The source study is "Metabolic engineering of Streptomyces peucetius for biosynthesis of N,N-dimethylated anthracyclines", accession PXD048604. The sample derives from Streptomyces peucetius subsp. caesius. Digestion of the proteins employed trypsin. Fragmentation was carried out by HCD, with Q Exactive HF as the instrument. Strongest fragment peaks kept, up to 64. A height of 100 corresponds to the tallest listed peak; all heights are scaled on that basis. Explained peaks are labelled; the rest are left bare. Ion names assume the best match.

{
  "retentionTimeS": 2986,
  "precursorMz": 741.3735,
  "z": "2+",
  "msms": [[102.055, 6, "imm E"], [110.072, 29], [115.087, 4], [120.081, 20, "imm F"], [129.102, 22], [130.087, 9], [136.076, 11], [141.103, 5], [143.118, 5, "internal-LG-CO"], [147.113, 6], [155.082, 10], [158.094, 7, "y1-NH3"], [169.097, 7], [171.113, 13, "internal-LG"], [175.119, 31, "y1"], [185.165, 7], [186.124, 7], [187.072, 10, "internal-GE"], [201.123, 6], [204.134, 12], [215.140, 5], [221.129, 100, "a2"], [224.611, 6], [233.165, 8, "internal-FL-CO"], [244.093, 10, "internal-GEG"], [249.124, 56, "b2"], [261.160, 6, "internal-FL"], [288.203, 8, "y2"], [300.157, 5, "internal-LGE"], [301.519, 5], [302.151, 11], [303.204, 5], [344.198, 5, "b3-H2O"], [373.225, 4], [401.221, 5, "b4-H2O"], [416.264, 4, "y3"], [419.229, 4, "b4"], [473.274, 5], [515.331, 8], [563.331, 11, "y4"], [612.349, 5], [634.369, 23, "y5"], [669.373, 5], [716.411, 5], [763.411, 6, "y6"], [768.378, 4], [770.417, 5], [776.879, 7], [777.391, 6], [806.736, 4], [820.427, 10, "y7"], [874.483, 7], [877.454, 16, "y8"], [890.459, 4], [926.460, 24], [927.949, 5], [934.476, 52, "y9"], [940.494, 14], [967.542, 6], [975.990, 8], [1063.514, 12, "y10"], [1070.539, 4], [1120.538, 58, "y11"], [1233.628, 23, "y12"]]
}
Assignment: TFLGEGGGEAFQIR (0.99)
Monoisotopic mass: 1480.7310 Da; Precursor mass error: +0.9 ppm; Bond coverage: 12 of 13; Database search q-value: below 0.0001; Taxon: Streptomyces peucetius; Residues the ladder does not order: T1-F2